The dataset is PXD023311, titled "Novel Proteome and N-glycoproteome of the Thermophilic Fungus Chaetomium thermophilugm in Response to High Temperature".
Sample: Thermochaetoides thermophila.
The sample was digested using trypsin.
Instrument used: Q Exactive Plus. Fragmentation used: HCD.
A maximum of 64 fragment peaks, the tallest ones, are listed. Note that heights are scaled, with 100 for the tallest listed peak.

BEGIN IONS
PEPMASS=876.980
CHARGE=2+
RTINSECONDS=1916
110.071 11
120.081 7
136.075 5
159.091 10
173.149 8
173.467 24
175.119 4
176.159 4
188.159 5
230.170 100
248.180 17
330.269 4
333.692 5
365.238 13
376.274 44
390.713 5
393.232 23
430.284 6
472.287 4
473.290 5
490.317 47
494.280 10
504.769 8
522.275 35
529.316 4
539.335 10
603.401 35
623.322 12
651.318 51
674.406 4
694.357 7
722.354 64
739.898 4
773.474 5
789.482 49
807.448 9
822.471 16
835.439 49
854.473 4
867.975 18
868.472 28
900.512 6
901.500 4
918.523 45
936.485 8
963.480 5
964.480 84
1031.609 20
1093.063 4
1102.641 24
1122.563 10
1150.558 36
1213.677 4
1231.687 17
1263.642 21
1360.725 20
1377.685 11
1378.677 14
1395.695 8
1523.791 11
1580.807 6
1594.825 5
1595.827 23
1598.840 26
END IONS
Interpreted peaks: 376.274 = y1+ | 490.317 = y2+ | 603.401 = y3+ | 789.482 = y4+ | 918.523 = y5+ | 1031.609 = y6+ | 1102.641 = y7+ | 1231.687 = y8+ | 1360.725 = y9+ | 393.232 = b1+ | 522.275 = b2+ | 651.318 = b3+ | 722.354 = b4+ | 835.439 = b5+ | 964.480 = b6+ | 1150.558 = b7+ | 1263.642 = b8+ | 1377.685 = b9+ | 473.290 = y2-NH3+ | 900.512 = y5-H2O+ | 901.500 = y5-NH3+ | 1213.677 = y8-H2O+ | 365.238 = a1+ | 494.280 = a2+ | 623.322 = a3+ | 694.357 = a4+ | 807.448 = a5+ | 936.485 = a6+ | 1122.563 = a7+ | 867.975 = precursor-H2O++ | 868.472 = precursor-NH3++ | 136.075 = imm. Y | 159.091 = imm. W | 230.170 = whole tag | 1378.677 = b9+ 13C
Assignment: (+229.16)-YEEAIEWLNK(+229.16), probability 0.99
Modified residues: a TMT 6/10/11-plex tag on the N-terminus and a TMT 6/10/11-plex tag on K10; Calculated mass: 1751.9500 Da; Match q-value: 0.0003; Source protein: asparagine--tRNA ligase (CTHT_0069950, G0SHG6); Protein's organism: Chaetomium thermophilum; Measured neutral mass: 1751.945 Da